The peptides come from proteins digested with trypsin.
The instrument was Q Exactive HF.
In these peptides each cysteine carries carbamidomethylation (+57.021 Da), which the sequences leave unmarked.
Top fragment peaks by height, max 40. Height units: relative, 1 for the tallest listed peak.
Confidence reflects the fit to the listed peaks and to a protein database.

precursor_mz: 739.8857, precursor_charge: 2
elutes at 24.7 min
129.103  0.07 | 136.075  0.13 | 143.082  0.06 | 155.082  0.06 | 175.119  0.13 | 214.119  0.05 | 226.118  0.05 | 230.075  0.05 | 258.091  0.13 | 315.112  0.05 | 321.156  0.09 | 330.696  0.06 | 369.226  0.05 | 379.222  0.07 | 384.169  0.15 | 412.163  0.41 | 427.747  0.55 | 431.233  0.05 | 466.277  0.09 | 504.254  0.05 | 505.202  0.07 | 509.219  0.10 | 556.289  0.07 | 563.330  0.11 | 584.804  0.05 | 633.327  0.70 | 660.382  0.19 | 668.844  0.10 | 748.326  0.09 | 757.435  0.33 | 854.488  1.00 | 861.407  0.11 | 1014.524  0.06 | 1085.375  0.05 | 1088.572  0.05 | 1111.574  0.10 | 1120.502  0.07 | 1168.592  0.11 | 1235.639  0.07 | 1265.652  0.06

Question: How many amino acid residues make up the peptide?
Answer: It has 15 residues.

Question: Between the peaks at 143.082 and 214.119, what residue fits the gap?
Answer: Spacing 71.037 -> alanine (A), residue mass 71.037.

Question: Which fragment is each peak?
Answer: [(175.119, "y1"), (369.226, "y3"), (466.277, "y4"), (563.330, "y5"), (660.382, "y6"), (757.435, "y7"), (379.222, "y7++"), (854.488, "y8"), (427.747, "y8++"), (1014.524, "y9"), (1111.574, "y10"), (556.289, "y10++"), (1168.592, "y11"), (584.804, "y11++"), (1265.652, "y12"), (633.327, "y12++"), (668.844, "y13++"), (143.082, "b2"), (214.119, "b3"), (155.082, "internal-PG"), (226.118, "internal-APG"), (258.091, "internal-PC"), (315.112, "internal-GPC"), (412.163, "internal-PGPC"), (509.219, "internal-PGPCP")]

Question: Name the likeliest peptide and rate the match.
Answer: AAAPGPCPPPPPPPR (confidence 99%)

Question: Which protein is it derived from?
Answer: Transmembrane glycoprotein NMB (GPNMB, Q14956), residues 317 to 331.